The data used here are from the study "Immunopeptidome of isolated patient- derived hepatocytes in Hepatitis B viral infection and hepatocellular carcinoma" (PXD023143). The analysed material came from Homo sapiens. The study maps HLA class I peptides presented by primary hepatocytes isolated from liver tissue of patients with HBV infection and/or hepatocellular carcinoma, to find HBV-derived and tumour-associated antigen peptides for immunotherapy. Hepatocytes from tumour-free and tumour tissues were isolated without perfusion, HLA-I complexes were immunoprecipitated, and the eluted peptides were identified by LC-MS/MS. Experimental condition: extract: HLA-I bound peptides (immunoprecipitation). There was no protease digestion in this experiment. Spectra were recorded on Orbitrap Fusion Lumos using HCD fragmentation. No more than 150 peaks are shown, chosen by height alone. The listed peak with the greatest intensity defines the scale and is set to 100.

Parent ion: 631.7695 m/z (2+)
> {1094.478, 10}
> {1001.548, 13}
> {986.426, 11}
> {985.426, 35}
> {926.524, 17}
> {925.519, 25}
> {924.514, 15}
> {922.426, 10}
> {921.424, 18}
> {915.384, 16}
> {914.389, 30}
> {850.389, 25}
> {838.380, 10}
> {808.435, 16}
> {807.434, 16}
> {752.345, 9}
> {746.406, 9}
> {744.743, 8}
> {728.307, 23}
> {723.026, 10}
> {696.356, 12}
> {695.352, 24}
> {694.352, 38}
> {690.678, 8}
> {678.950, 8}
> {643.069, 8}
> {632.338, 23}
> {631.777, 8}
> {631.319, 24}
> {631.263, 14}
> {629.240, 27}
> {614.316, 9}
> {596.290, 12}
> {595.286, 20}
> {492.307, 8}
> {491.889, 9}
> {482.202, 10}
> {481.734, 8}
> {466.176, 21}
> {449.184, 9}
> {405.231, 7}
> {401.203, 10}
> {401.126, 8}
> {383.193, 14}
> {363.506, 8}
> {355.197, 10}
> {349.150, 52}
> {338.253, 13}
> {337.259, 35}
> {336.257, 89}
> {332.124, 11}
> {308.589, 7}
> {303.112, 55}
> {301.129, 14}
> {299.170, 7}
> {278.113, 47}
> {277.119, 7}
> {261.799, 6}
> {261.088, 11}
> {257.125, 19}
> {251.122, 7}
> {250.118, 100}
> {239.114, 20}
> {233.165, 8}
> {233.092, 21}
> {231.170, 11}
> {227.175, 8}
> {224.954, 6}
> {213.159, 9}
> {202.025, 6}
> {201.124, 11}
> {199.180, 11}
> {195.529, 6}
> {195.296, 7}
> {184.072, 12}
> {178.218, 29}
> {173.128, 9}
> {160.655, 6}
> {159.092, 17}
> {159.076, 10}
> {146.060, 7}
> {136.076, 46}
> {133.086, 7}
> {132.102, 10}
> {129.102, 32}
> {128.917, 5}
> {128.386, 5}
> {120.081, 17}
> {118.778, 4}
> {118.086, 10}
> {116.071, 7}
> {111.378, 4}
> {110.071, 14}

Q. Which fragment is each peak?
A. y2 at 303.112, y3 at 466.176, y4 at 629.240, y5 at 728.307, y6 at 914.389, y7 at 985.426, b2 at 278.113, b3 at 349.150, y2-CH4SO at 239.114, y6-CH4SO at 850.389, y7-CH4SO at 921.424, b2-NH3 at 261.088, b3-NH3 at 332.124, a2 at 250.118, Imm-H at 110.071, Imm-Y at 136.076, Imm-W at 159.092, a2 M+1 at 251.122, y7-CH4SO M+1 at 922.426, y7 M+1 at 986.426

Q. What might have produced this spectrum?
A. {"NYAWVYYHM[+15.9949]": 0.99}

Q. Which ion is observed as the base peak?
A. m/z 250.118: a2, the first 2 residues (NY), charge 1+, minus CO.

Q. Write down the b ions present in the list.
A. b2 and b3.

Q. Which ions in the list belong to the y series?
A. y2, y3, y4, y5, y6 and y7.